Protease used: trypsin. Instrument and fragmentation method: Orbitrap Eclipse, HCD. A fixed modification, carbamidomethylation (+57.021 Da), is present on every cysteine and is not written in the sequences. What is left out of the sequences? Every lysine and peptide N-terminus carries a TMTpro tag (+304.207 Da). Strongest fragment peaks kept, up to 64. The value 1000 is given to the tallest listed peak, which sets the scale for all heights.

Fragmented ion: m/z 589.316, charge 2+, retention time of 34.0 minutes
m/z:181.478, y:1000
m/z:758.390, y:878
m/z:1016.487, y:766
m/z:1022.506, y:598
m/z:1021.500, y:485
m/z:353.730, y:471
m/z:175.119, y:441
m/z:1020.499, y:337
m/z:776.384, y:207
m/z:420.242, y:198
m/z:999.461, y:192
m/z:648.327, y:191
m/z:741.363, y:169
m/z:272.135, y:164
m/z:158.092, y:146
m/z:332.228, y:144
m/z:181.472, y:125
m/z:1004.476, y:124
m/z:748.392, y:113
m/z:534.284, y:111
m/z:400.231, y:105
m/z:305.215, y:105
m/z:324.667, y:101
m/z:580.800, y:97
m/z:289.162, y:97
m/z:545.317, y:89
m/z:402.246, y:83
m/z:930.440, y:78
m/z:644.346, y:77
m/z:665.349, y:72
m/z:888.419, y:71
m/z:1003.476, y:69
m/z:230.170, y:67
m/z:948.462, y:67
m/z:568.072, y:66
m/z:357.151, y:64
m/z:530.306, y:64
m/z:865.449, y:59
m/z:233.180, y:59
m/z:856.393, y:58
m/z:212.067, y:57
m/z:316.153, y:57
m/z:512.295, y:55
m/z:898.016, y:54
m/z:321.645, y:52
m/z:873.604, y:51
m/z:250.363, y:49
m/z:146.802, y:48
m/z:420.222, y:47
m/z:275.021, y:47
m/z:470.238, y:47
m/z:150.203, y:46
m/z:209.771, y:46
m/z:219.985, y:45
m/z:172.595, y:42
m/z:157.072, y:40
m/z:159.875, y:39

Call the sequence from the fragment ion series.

Precursor: m/z 589.316; charge: 2+; neutral mass: 1176.617 Da.

Series: y; read from: C-terminus; start: water plus a proton (19.018):
y1 175.119: +156.101 = R
y2 289.162: +114.043 = N
y3 402.246: +113.084 = L/I
y4 530.306: +128.060 = Q
y5 644.346: +114.040 = N
y6 758.390: +114.044 = N
Mass difference, last y ion to MH+: 419.23 = D with the terminal +304.21

b-ion series, N-terminus onward, starting at 1.007 (a proton):
b1 420.242: +419.235 = D with the terminal +304.21
b2 534.284: +114.042 = N
b3 648.327: +114.043 = N
b4 776.384: +128.057 = Q
From the final b ion to the whole peptide (MH+ minus water): 383.23 = residues not identified by this step

We match the spectrum to DNNQINR, calculated mass 1176.617 Da. The ladders do not distinguish L from I.

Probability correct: 99%
Peak labels: 158.09 = y1-NH3; 175.12 = y1; 272.14 = y2-NH3; 289.16 = y2; 305.22 = whole tag; 357.15 = internal-NNQ; 402.25 = y3; 420.24 = b1; 470.24 = internal-NNQI; 512.30 = y4-H2O; 530.31 = y4; 534.28 = b2; 580.80 = precursor-NH3^2; 644.35 = y5; 648.33 = b3; 741.36 = y6-NH3; 748.39 = a4; 758.39 = y6; 776.38 = b4